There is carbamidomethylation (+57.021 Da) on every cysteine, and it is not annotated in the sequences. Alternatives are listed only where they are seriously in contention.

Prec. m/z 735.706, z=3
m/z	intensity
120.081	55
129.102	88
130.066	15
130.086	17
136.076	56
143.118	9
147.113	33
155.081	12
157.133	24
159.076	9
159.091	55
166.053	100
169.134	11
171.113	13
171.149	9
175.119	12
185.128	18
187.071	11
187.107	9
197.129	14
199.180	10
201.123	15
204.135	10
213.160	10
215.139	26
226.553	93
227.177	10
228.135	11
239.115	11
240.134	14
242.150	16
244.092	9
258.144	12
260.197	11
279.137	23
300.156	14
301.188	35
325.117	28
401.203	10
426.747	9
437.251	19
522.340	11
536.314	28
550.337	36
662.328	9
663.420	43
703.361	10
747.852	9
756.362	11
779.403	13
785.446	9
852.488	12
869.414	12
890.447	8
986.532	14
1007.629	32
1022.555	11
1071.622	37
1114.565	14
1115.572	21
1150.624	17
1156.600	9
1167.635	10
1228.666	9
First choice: VVTHILPFDQWEKGFELM[Oxidation] - strong, 90%
Mods: oxidation on M18 | Formula: C104H153N23O28S | Calculated monoisotopic mass: 2204.0976 Da | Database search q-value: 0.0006 | Protein: Theronine dehydrogenase-like Zn-dependent dehydrogenase (Ferpe_1637, H9UDV2) | Position in protein: 324-341 | Organism: Fervidobacterium pennivorans | Precursor neutral mass: 2204.096 Da | Order not fixed by the main ion series: V1-H4, P7-D9, E12-E16
Fragment matches:
immonium F	120.081
immonium W	159.091
y1	166.053
a2	171.149
y2-CH4SO	215.139
y2	279.137
b4	437.251
a5	522.340
b5	550.337
b6	663.420
y7	869.414
b9	1022.555
b10	1150.624

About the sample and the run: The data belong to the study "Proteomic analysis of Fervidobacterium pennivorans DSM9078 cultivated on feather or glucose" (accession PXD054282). Source organism: Fervidobacterium pennivorans DSM 9078. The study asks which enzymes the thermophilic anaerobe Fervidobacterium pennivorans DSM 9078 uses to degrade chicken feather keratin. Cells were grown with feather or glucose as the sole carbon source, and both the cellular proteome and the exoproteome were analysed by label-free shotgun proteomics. The peptides come from proteins digested with trypsin. Instrument of acquisition: Orbitrap Exploris 480.